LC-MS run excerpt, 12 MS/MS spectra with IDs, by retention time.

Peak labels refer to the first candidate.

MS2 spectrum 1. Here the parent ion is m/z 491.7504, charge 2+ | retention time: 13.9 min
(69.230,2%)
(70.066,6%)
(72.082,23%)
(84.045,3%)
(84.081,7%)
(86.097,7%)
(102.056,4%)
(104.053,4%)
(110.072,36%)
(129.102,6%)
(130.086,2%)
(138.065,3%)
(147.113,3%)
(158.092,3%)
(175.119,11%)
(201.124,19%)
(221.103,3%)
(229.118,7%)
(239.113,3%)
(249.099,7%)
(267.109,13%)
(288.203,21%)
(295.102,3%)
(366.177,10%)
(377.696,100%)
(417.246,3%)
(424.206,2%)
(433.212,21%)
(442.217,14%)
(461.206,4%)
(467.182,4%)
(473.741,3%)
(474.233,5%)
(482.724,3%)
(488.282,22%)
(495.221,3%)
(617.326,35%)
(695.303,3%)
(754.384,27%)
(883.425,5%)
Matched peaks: 175.119 -> y1 +R | 288.203 -> y2 +L | 417.246 -> y3 +E | 488.282 -> y4 +A | 617.326 -> y5 +E | 754.384 -> y6 +H | 377.696 -> y6++ | 883.425 -> y7 +E | 442.217 -> y7++ | 229.118 -> b2 +VE | 366.177 -> b3 +H | 495.221 -> b4 +E | 695.303 -> b6 +AE | 158.092 -> y1-NH3 | 433.212 -> y7-H2O++ | 201.124 -> a2 | 239.113 -> int(EH-CO) | 249.099 -> int(EH-H2O) | 267.109 -> int(EH) | 72.082 -> imm V | 84.045 -> imm E-H2O | 86.097 -> imm L/I | 102.056 -> imm E | 110.072 -> imm H
Likeliest peptide: VEHEAELR, high

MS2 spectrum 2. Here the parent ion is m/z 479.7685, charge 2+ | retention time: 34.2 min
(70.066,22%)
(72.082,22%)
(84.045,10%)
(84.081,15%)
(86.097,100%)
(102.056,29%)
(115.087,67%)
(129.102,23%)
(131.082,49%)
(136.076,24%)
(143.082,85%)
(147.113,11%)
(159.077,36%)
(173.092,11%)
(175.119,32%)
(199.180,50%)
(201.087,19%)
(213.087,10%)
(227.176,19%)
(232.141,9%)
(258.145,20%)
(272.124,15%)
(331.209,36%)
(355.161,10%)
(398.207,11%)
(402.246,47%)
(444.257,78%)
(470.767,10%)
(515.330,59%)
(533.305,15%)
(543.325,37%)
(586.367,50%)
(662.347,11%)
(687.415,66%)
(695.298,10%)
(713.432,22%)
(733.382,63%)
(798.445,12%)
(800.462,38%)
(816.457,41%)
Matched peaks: 175.119 -> y1 +R | 331.209 -> y3 +GV | 402.246 -> y4 +A | 515.330 -> y5 +L | 586.367 -> y6 +A | 687.415 -> y7 +T | 816.457 -> y8 +E | 143.082 -> b2 +AA | 272.124 -> b3 +E | 798.445 -> y8-H2O | 355.161 -> b4-H2O | 115.087 -> a2 | 470.767 -> prec-H2O++ | 173.092 -> int(TA) | 201.087 -> int(AE) | 72.082 -> imm V | 84.045 -> imm E-H2O | 86.097 -> imm L/I | 102.056 -> imm E
Likeliest peptide: AAETALAGVR, high

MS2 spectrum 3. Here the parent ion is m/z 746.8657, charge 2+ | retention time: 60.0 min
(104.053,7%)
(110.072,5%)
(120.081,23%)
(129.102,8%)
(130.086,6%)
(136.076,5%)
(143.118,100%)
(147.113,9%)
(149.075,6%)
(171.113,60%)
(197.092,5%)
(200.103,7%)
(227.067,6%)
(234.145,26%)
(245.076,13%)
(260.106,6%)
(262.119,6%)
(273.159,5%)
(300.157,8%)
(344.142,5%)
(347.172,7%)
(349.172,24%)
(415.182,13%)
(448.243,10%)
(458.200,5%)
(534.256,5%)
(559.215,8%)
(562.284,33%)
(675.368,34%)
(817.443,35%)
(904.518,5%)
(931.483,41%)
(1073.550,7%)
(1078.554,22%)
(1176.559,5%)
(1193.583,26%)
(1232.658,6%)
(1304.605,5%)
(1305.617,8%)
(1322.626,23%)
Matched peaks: 147.113 -> y1 +K | 234.145 -> y2 +S | 349.172 -> y3 +D | 448.243 -> y4 +V | 562.284 -> y5 +N | 675.368 -> y6 +L | 817.443 -> y8 +AA | 931.483 -> y9 +N | 1078.554 -> y10 +F | 1193.583 -> y11 +D | 1322.626 -> y12 +E | 171.113 -> b2 +AV | 300.157 -> b3 +E | 415.182 -> b4 +D | 129.102 -> y1-H2O | 130.086 -> y1-NH3 | 1176.559 -> y11-NH3 | 1304.605 -> y12-H2O | 143.118 -> a2 | 227.067 -> int(ED-H2O) | 245.076 -> int(ED) | 262.119 -> int(FN) | 120.081 -> imm F | 1305.617 -> y12-H2O isotope
Likeliest peptide: AVEDFNAALNVDSK, high

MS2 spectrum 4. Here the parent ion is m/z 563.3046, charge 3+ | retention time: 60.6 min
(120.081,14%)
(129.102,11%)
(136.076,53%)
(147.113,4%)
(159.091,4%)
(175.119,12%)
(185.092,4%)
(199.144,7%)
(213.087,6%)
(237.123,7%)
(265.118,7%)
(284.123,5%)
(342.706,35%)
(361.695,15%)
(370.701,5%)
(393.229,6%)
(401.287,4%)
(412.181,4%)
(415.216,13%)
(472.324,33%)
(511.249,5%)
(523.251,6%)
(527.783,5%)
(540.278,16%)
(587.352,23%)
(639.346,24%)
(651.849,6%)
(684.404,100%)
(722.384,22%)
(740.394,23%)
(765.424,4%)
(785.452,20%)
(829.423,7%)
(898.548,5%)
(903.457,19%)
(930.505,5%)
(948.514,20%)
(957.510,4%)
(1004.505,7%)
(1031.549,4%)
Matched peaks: 175.119 -> y1 +R | 401.287 -> y3 +LL | 472.324 -> y4 +A | 587.352 -> y5 +D | 684.404 -> y6 +P | 342.706 -> y6++ | 785.452 -> y7 +T | 393.229 -> y7++ | 948.514 -> y8 +Y | 540.278 -> b5 | 639.346 -> b6 +V | 740.394 -> b7 +T | 370.701 -> b7++ | 903.457 -> b8 +Y | 1004.505 -> b9 +T | 930.505 -> y8-H2O | 1031.549 -> y9-H2O | 523.251 -> b5-NH3 | 722.384 -> b7-H2O | 361.695 -> b7-H2O++ | 185.092 -> int(PD-CO) | 213.087 -> int(PD) | 237.123 -> int(TY-CO) | 265.118 -> int(TY) | 284.123 -> int(PDA) | 412.181 -> int(PEAN) | 511.249 -> int(PEANV) | 136.076 -> imm Y
Likeliest peptide: KPEANVTYTPDALLR, high

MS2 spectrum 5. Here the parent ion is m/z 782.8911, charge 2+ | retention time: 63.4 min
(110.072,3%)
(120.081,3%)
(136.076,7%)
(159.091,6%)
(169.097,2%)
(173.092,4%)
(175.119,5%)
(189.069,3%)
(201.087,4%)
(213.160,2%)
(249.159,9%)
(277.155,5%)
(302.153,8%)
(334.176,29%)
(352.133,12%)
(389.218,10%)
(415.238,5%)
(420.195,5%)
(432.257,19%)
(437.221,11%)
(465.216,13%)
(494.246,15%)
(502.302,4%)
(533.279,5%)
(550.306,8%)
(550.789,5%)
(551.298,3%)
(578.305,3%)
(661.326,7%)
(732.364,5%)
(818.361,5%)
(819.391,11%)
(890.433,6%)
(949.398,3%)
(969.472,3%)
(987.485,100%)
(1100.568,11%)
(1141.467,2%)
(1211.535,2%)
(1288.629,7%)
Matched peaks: 175.119 -> y1 +R | 432.257 -> y4 +ASV | 661.326 -> y7 +GGD | 732.364 -> y8 +A | 819.391 -> y9 +S | 890.433 -> y10 +A | 987.485 -> y11 +P | 494.246 -> y11++ | 1100.568 -> y12 +L | 550.789 -> y12++ | 1288.629 -> y14 +GM | 277.155 -> b2 +LY | 334.176 -> b3 +G | 465.216 -> b4 +M | 578.305 -> b5 +L | 969.472 -> y11-H2O | 249.159 -> a2 | 437.221 -> a4 | 550.306 -> a5 | 169.097 -> int(PA) | 189.069 -> int(GM) | 302.153 -> int(GML) | 352.133 -> int(YGM) | 136.076 -> imm Y
Likeliest peptide: LYGMLPASAGGDASVR, high

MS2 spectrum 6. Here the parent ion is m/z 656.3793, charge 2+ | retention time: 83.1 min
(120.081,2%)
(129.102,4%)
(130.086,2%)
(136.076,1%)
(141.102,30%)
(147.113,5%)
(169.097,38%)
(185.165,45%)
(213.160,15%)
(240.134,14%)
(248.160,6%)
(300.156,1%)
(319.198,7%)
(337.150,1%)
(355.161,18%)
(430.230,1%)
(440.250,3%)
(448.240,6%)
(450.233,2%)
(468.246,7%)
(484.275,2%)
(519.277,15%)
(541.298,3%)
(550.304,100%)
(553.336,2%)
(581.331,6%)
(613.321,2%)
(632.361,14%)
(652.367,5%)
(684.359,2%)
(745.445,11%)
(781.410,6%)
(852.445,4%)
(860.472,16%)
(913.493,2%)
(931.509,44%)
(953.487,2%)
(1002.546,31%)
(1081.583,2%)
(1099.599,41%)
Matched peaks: 147.113 -> y1 +K | 248.160 -> y2 +T | 319.198 -> y3 +A | 448.240 -> y4 +E | 519.277 -> y5 +A | 632.361 -> y6 +L | 745.445 -> y7 +L | 860.472 -> y8 +D | 931.509 -> y9 +A | 1002.546 -> y10 +A | 1099.599 -> y11 +P | 550.304 -> y11++ | 213.160 -> b2 +IV | 129.102 -> y1-H2O | 130.086 -> y1-NH3 | 430.230 -> y4-H2O | 913.493 -> y9-H2O | 1081.583 -> y11-H2O | 541.298 -> y11-H2O++ | 185.165 -> a2 | 141.102 -> int(PA-CO) | 169.097 -> int(PA) | 240.134 -> int(PAA) | 300.156 -> int(ADL) | 355.161 -> int(PAAD) | 468.246 -> int(PAADL) | 581.331 -> int(PAADLL)
Likeliest peptide: IVPAADLLAEATK, high

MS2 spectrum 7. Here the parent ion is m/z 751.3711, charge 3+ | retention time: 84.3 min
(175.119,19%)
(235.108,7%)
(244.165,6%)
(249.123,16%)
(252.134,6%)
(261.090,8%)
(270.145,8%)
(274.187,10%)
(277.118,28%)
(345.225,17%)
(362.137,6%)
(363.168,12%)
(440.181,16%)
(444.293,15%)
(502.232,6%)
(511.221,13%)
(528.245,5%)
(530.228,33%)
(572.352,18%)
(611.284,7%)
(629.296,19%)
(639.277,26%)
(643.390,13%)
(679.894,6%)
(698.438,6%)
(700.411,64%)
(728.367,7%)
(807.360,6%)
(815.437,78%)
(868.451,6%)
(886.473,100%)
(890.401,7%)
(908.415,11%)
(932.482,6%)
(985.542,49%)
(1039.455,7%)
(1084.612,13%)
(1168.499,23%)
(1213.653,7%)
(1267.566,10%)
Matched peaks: 175.119 -> y1 +R | 274.187 -> y2 +V | 345.225 -> y3 +A | 444.293 -> y4 +V | 572.352 -> y5 +Q | 643.390 -> y6 +A | 700.411 -> y7 +G | 815.437 -> y8 +D | 886.473 -> y9 +A | 985.542 -> y10 +V | 1084.612 -> y11 +V | 1213.653 -> y12 +E | 277.118 -> b2 +FE | 440.181 -> b3 +Y | 511.221 -> b4 +A | 639.277 -> b5 +Q | 807.360 -> b7 +PA | 908.415 -> b8 +T | 1039.455 -> b9 +M | 1168.499 -> b10 +E | 1267.566 -> b11 +V | 890.401 -> b8-H2O | 249.123 -> a2 | 611.284 -> a5 | 235.108 -> int(YA) | 252.134 -> int(PAT-H2O) | 261.090 -> int(ME) | 270.145 -> int(PAT) | 362.137 -> int(TME) | 363.168 -> int(YAQ) | 530.228 -> int(PATME) | 629.296 -> int(PATMEV)
Likeliest peptide: FEYAQPATMEVVADGAQVAVR, high

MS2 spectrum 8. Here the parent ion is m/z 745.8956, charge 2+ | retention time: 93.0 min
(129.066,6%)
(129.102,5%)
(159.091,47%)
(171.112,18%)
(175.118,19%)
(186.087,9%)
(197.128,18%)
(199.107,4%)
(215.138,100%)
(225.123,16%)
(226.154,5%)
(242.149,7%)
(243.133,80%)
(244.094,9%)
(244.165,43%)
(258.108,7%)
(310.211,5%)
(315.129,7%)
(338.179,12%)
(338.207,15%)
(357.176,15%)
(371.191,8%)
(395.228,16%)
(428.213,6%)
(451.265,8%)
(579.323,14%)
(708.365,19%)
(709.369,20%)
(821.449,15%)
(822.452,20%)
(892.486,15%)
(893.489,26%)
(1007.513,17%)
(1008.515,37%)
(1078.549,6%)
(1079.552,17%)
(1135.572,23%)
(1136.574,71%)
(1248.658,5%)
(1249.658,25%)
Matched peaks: 175.118 -> y1 +R | 338.179 -> y2 +Y | 451.265 -> y3 +L | 579.323 -> y4 +Q | 708.365 -> y5 +E | 821.449 -> y6 +L | 892.486 -> y7 +A | 1007.513 -> y8 +D | 1078.549 -> y9 +A | 1135.572 -> y10 +G | 1248.658 -> y11 +L | 243.133 -> b2 +EL | 225.123 -> b2-H2O | 338.207 -> b3-H2O | 395.228 -> b4-H2O | 1136.574 -> b11-NH3 | 215.138 -> a2 | 129.066 -> int(GA) | 171.112 -> int(LG) | 242.149 -> int(QL) | 244.094 -> int(GAD) | 258.108 -> int(EQ) | 315.129 -> int(GADA) | 357.176 -> int(LGAD) | 371.191 -> int(LEQ)
Likeliest peptide: ELLGADALEQLYR, high

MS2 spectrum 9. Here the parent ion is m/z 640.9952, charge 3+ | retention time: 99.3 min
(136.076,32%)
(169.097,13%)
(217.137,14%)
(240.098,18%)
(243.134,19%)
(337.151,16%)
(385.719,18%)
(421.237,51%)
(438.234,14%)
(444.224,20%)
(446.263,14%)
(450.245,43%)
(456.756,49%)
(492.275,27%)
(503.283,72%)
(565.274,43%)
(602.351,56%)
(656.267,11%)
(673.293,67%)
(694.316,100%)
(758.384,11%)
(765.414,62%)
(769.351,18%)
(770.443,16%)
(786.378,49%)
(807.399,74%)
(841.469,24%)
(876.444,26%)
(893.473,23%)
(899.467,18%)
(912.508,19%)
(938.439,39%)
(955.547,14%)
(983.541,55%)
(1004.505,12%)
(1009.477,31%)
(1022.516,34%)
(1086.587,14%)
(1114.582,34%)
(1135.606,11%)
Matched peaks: 450.245 -> y4 | 565.274 -> y5 +D | 694.316 -> y6 +E | 807.399 -> y7 +I | 938.439 -> y8 +M | 1009.477 -> y9 +A | 385.719 -> b7++ | 841.469 -> b8 +A | 421.237 -> b8++ | 912.508 -> b9 +A | 456.756 -> b9++ | 983.541 -> b10 +A | 492.275 -> b10++ | 1114.582 -> b11 +M | 955.547 -> a10 | 1086.587 -> a11 | 169.097 -> int(PA) | 243.134 -> int(IE)
Likeliest peptide: GFLRPAQAAAMIEDFAGR, fairly high

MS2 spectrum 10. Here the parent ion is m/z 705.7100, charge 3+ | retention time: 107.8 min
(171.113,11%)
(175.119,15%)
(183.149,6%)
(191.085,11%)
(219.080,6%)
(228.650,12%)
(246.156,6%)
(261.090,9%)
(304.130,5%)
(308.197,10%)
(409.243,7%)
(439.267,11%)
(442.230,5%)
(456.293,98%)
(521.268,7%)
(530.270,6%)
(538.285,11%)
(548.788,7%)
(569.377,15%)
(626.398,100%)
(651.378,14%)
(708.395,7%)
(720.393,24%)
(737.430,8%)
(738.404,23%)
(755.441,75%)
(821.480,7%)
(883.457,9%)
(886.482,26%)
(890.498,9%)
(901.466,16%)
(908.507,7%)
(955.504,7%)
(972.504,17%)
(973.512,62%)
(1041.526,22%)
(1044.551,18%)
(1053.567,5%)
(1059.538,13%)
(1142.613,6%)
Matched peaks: 175.119 -> y1 +R | 246.156 -> y2 +A | 456.293 -> y4 +PL | 228.650 -> y4++ | 569.377 -> y5 +L | 626.398 -> y6 +G | 755.441 -> y7 +E | 886.482 -> y8 +M | 973.512 -> y9 +S | 1044.551 -> y10 +A | 171.113 -> b2 +VA | 708.395 -> b7 | 821.480 -> b8 +L | 908.507 -> b9 +S | 1142.613 -> b11 +YA | 439.267 -> y4-NH3 | 737.430 -> y7-H2O | 955.504 -> y9-H2O | 890.498 -> b9-H2O | 1053.567 -> b10-H2O | 191.085 -> int(SM-CO) | 219.080 -> int(SM) | 261.090 -> int(ME) | 308.197 -> int(PPL) | 409.243 -> int(PPLT) | 538.285 -> int(PPLTE)
Likeliest peptide: VAPPLTELSYASMEGLPLAR, high

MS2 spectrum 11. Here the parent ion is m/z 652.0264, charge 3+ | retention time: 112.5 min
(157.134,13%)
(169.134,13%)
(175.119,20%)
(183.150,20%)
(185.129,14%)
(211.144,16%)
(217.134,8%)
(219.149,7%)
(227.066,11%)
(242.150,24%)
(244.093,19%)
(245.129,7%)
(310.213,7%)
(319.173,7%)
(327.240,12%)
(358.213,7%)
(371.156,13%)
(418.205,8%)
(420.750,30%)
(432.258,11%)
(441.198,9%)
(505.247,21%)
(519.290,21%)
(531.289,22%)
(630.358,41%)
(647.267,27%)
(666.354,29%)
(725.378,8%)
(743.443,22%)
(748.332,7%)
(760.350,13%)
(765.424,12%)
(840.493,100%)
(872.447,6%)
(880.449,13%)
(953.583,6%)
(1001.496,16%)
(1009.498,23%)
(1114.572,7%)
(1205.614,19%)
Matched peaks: 175.119 -> y1 +R | 418.205 -> y3 +QD | 531.289 -> y4 +I | 630.358 -> y5 +V | 743.443 -> y6 +L | 840.493 -> y7 +P | 420.750 -> y7++ | 953.583 -> y8 +I | 185.129 -> b2 +AL | 242.150 -> b3 +G | 725.378 -> b8 | 872.447 -> b9 +F | 1001.496 -> b10 +E | 1114.572 -> b11 +I | 157.134 -> a2 | 183.150 -> int(LP-CO) | 211.144 -> int(LP) | 244.093 -> int(QD) | 310.213 -> int(PLV) | 371.156 -> int(PSGE) | 647.267 -> int(PSGEFE)
Likeliest peptide: ALGLPSGEFEIPLVIQDR, high

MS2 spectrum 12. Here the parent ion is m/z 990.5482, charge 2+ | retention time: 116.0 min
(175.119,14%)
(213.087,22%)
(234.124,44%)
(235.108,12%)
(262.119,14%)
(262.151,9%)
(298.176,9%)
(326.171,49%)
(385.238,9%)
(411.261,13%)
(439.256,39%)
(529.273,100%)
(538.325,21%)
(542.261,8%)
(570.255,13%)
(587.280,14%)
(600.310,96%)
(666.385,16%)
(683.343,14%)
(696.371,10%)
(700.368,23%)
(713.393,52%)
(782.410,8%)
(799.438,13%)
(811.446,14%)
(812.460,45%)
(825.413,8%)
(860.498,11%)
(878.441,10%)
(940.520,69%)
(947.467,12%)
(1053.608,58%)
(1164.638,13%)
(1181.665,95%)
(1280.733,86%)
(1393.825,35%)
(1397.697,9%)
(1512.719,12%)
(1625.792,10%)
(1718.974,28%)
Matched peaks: 175.119 -> y1 +R | 529.273 -> y4 +PQE | 600.310 -> y5 +A | 713.393 -> y6 +I | 812.460 -> y7 +V | 940.520 -> y8 +Q | 1053.608 -> y9 +L | 1181.665 -> y10 +Q | 1280.733 -> y11 +V | 1393.825 -> y12 +L | 1718.974 -> y15 +PDL | 262.119 -> b2 +NF | 587.280 -> b5 +PDL | 700.368 -> b6 +L | 799.438 -> b7 +V | 696.371 -> y6-NH3 | 1164.638 -> y10-NH3 | 570.255 -> b5-NH3 | 683.343 -> b6-NH3 | 782.410 -> b7-NH3 | 234.124 -> a2 | 213.087 -> int(PD) | 326.171 -> int(PDL) | 439.256 -> int(PDLL) | 538.325 -> int(PDLLV) | 666.385 -> int(PDLLVQ)
Likeliest peptide: NFPDLLVQLQVIAPQER, high

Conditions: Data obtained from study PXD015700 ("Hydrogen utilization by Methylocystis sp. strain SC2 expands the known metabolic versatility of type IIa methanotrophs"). Biological source: Methylocystis hydrogenophila. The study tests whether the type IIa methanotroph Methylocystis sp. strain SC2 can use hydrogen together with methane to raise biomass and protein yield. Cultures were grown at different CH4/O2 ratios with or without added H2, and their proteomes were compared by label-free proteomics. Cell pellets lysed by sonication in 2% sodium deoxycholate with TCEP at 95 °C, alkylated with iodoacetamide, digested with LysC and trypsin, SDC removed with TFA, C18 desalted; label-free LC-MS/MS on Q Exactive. Experimental condition: strain: SC2; material: cells. Peptides were generated by digestion with trypsin. Data were collected on Q Exactive.